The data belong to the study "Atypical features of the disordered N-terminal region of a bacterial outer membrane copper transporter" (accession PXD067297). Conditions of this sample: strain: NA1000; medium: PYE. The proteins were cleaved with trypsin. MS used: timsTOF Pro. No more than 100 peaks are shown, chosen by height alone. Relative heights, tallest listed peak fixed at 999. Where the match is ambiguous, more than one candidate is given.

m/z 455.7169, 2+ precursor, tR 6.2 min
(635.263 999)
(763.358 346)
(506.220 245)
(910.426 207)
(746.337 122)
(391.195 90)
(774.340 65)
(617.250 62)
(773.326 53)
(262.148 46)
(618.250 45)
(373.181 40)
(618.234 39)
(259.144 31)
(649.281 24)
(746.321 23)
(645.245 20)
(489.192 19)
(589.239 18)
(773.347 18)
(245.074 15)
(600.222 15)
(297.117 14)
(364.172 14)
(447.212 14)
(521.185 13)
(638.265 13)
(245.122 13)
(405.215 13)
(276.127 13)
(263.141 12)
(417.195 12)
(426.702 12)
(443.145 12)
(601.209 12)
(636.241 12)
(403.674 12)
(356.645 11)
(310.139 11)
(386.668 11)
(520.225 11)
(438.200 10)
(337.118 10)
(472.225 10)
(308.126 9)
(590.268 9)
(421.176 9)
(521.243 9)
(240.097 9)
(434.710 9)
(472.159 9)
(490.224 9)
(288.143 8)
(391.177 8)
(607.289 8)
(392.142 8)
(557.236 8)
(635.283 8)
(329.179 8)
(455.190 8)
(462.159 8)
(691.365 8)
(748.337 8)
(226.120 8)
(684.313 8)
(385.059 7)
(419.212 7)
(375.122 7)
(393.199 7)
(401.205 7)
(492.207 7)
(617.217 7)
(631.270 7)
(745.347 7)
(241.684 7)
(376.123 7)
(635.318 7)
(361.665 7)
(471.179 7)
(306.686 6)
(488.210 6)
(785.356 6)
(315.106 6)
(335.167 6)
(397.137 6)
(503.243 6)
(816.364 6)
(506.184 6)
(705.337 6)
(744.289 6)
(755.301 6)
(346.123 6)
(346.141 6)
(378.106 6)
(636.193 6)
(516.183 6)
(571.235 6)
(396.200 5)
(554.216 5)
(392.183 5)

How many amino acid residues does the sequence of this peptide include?
7 residues.

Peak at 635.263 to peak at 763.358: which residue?
Subtraction gives 128.095, which matches the residue mass of lysine (K) (128.095).

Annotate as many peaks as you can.
245.122 is y2-NH3, 259.144 is b2-NH3, 262.148 is y2, 373.181 is y3-H2O, 391.195 is y3, 405.215 is b3, 488.210 is y4-H2O, 489.192 is y4-NH3, 506.220 is y4, 617.250 is y5-H2O, 618.234 is y5-NH3, 618.250 is y5-H2O 13C, 631.270 is b5-H2O, 635.263 is y5, 649.281 is b5, 745.347 is y6-H2O, 746.337 is y6-NH3, 763.358 is y6, 910.426 is prec

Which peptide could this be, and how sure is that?
FKEDESR - 99%

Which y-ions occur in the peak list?
y2, y3, y4, y5 and y6.

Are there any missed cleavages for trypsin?
The number of missed sites is 1: after K2.

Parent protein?
Deoxyguanosinetriphosphate triphosphohydrolase-like protein (CCNA_02087, B8GX62), residues 25 to 31.

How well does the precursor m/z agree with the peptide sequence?
Since the calculated m/z is 455.7169, the error works out to 0.0 ppm.